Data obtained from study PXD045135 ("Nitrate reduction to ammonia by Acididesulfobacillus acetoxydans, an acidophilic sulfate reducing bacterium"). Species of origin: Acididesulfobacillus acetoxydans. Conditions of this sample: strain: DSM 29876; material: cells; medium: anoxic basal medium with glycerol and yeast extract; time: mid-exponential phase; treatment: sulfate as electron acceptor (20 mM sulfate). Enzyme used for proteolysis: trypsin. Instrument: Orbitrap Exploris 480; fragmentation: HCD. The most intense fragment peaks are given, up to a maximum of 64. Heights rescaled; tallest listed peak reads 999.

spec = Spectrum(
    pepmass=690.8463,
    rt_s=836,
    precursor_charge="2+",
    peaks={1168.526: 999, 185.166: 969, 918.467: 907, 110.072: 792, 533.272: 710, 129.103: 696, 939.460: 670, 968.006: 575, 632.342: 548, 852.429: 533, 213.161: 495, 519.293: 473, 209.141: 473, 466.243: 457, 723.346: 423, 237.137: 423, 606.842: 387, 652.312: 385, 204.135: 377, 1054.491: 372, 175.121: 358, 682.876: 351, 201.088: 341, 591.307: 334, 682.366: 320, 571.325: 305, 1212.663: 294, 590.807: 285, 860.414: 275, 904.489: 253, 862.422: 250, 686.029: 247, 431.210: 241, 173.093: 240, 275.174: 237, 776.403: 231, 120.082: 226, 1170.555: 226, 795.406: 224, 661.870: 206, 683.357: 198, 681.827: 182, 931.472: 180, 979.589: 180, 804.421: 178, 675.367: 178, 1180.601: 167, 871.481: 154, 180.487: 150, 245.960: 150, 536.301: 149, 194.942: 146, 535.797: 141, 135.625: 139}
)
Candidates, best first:
#1 VINDSGYVGETAR	99%
PTMs: none | Formula: C58H93N17O22 | Theoretical neutral mass: 1379.6681 Da | Protein's organism: Acididesulfobacillus acetoxydans | Observed mass: 1379.678 Da
Annotated peaks: 175.121 is y1, 533.272 is y5, 632.342 is y6, 795.406 is y7, 852.429 is y8, 939.460 is y9, 1054.491 is y10, 1168.526 is y11, 213.161 is b2, 185.166 is a2
Likely co-fragmented peptide: HVLVRHEQAAAHAADGYAR [z=3] - 237.137 is b2, 466.243 is y4, 652.312 is y6, 723.346 is y7, 860.414 is y8, 1212.663 is b11